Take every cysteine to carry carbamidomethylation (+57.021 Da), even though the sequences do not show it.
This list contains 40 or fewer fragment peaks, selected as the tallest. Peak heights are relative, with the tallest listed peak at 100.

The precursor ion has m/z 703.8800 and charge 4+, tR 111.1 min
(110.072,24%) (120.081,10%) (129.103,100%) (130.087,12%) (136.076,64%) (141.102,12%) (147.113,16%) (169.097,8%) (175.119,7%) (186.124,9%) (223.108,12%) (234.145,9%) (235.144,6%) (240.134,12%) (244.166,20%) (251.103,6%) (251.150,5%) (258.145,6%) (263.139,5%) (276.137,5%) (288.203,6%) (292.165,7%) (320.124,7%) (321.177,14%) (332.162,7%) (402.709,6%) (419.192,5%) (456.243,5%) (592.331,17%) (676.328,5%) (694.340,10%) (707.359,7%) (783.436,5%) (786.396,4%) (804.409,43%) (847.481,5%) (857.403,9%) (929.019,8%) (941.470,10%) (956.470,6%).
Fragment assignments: 147.11 (y1) | 234.15 (y2) | 321.18 (y3) | 592.33 (y6) | 707.36 (y7) | 804.41 (y8) | 402.71 (y8²⁺) | 941.47 (y9) | 129.10 (y1-H2O) | 130.09 (y1-NH3) | 786.40 (y8-H2O) | 223.11 (internal-SY-CO) | 235.14 (internal-YV-CO) | 240.13 (internal-GIS-H2O) | 251.10 (internal-SY) | 258.15 (internal-GIS) | 263.14 (internal-YV) | 292.17 (internal-YK) | 110.07 (immonium H) | 136.08 (immonium Y)
Candidate sequences: {"(carb)-KESYSIYVYKVLKQVHPDTGISSK": "high, 85%"}
Error: +3.6 ppm
Explained intensity: 71%
Bond coverage: 7 of 23
Order taken from the database: K1-V15, T19-I21

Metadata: Species sampled: Homo sapiens. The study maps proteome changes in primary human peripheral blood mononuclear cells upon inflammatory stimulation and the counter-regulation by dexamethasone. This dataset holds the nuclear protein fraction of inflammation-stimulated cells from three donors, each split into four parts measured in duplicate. For digestion, trypsin was used. Ion dissociation was performed by HCD.